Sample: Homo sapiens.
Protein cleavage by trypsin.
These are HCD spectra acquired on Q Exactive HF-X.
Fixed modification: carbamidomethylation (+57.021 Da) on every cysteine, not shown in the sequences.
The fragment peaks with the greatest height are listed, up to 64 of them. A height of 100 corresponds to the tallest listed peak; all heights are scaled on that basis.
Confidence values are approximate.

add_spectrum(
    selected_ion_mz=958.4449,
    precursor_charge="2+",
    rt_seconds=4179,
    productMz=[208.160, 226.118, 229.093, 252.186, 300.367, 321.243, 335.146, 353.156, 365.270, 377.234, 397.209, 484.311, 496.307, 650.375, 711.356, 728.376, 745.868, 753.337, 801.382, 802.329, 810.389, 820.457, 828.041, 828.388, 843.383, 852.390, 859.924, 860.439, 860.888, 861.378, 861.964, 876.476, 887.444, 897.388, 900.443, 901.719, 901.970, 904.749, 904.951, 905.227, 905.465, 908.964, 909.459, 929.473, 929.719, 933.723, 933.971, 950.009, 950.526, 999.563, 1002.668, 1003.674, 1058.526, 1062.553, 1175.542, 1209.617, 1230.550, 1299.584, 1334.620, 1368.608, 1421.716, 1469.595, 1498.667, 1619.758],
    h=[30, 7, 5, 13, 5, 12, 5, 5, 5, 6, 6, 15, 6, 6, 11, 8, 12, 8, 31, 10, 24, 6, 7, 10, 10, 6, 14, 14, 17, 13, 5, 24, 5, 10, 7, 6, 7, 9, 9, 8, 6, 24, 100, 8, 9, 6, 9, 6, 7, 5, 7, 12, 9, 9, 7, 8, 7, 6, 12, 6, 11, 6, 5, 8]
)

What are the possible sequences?
VVES(+79.97)PDFSK(+4.03)DEDYLGK(+4.03)
ID confidence: 99%
Runners-up: none

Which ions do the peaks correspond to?
* 909.46 = prec-H3PO4²⁺
* 208.16 = y2
* 810.39 = y14-H3PO4²⁺
* 484.31 = y4
* 859.92 = y15-H3PO4²⁺
* 321.24 = y3
* 745.87 = y13-H3PO4²⁺
* 1334.62 = b12-H3PO4
* 711.36 = y12²⁺
* 1421.72 = y12
* 843.38 = b8-H3PO4
* 1062.55 = y9
* 728.38 = y6
* 1619.76 = y14-H3PO4
* 1209.62 = y10
* 397.21 = b4-H3PO4

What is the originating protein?
SEC23-interacting protein (SEC23IP, Q9Y6Y8), residues 923 to 938.

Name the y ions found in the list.
y2, y3, y4, y6, y9, y10 and y12.

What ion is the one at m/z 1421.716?
m/z 1421.716 is assigned as y12, that is, the last 12 residues (PDFSKDEDYLGK), charge 1+.